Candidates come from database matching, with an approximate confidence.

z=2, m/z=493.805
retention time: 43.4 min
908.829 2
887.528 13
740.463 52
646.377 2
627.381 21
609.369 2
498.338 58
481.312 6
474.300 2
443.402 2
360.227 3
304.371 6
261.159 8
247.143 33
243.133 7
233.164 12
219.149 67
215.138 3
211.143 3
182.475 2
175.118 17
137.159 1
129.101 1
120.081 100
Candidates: {"VFLEPLLR": 0.99}
Mods: none; Chemical formula: C48H79N11O11; Calculated mass: 985.5961 Da; Matched intensity: 96%; Measured neutral mass: 985.595 Da; Order not fixed by the main ion series: P5-L7
Peaks accounted for:
y1: 175.118
y4: 498.338
y5: 627.381
y6: 740.463
y7: 887.528
b2: 247.143
b3: 360.227
y4-NH3: 481.312
y5-H2O: 609.369
a2: 219.149
internal PL: 211.143
internal LE-CO: 215.138
internal FL-CO: 233.164
internal LE: 243.133
internal FL: 261.159
immonium F: 120.081

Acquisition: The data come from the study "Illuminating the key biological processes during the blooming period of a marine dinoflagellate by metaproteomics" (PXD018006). This sample is of Prorocentrum donghaiense origin. Sample conditions: material: cells (field phytoplankton); setting: coastal sea, dinoflagellate bloom area; extract: tryptic peptides, high-pH reversed-phase fraction. Protease for the digest: trypsin. MS/MS on Q Exactive HF, fragmentation by HCD.